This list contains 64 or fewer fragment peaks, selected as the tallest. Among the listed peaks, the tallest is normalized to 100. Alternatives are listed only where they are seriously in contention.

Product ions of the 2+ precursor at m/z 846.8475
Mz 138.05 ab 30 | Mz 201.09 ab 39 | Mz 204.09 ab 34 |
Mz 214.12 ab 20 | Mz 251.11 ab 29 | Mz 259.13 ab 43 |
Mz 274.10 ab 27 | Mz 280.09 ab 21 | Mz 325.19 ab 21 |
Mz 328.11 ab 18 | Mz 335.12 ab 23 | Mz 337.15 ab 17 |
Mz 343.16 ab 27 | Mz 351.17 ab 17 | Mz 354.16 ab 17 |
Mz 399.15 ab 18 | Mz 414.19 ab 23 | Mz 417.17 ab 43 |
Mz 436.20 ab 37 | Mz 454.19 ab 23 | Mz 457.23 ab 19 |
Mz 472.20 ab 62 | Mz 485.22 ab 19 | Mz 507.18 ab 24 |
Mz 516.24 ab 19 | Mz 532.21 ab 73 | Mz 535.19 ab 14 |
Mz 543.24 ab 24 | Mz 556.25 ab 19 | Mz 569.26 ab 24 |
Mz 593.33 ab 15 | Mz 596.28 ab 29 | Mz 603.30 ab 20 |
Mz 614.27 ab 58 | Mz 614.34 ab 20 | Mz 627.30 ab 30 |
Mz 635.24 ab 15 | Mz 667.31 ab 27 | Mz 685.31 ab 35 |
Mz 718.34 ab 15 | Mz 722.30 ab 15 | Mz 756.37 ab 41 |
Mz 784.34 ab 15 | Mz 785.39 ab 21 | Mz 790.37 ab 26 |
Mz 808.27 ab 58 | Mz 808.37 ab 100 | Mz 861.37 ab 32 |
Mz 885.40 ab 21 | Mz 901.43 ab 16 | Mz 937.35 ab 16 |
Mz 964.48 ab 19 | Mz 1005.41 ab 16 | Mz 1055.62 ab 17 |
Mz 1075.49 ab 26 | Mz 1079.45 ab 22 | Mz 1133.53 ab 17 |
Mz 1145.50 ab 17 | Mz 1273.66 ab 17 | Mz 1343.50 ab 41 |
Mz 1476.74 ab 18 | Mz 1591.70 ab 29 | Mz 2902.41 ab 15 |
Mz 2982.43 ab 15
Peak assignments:
b5-H2O: 454.19
b5: 472.20
b6: 543.24
b7: 614.27
b8-H2O: 667.31
b8: 685.31
b10: 885.40
y8: 937.35
Rank 1: EAEAAAAAAEPGFDDEE (0.90)
Modifications: none
Elemental formula: C70H101N17O32
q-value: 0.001
From protein: E3 ubiquitin-protein ligase RNF19B (RNF19B, Q6ZMZ0)
Position in protein: 89-105
Protein's organism: Homo sapiens
Residues the ladder does not order: E1-A5, P11-E17

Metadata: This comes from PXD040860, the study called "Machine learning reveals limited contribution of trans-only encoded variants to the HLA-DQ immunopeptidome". Sample from Homo sapiens. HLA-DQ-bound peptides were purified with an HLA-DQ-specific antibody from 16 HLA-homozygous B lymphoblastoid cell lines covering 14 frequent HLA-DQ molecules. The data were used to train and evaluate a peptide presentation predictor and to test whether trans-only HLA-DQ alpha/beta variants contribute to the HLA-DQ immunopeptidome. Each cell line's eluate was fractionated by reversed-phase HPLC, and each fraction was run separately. The sample: run type: fraction series; strain: IHW09052; material: HLA-homozygous B lymphoblastoid cells; medium: RPMI with 15% fetal bovine serum and sodium pyruvate; extract: HLA-DQ-bound peptides (SPVL3 antibody affinity eluate); fraction: RP-HPLC fraction 19. The samples were not digested with a protease. The instrument used was TripleTOF 5600.